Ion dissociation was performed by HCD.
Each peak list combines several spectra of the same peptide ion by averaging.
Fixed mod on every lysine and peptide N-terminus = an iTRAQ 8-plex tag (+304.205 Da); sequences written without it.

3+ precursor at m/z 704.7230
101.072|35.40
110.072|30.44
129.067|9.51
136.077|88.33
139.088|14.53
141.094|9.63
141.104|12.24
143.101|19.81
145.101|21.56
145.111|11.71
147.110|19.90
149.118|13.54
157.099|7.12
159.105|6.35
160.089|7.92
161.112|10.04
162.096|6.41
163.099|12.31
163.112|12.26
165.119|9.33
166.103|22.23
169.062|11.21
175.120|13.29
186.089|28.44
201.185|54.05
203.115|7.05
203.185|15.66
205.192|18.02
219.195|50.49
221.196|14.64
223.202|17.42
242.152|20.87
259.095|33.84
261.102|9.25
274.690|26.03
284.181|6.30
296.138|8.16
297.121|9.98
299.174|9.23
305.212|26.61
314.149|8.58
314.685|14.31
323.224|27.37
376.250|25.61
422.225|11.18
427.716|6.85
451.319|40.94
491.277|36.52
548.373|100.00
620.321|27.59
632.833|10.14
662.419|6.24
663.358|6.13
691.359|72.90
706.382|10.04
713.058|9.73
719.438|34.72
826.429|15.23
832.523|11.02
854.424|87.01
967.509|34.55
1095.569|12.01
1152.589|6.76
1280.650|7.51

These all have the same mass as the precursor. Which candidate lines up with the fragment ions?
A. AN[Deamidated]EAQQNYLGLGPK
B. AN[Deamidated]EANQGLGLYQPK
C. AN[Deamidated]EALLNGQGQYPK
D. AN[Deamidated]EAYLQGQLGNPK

AN[Deamidated]EAYLQGQLGNPK (D). Looking at matched b and y ions, we get 7 for A, 7 for B, 7 for C and 15 for D.

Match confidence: secure, 99%
Peaks accounted for: 548.373 (y2); 136.077 (immonium Y); 854.424 (b5); 691.359 (b4); 451.319 (y1); 491.277 (b2); 101.072 (immonium Q); 719.438 (y4); 967.509 (b6); 186.089 (internal-QG); 620.321 (b3); 305.212 (cleaved tag); 274.690 (y2^2); 376.250 (b1); 242.152 (internal-LQ); 826.429 (a5); 1095.569 (b7); 832.523 (y5); 299.174 (internal-LQG); 314.149 (internal-QGQ); 1280.650 (b9); 1152.589 (b8); 662.419 (y3); 663.358 (a4)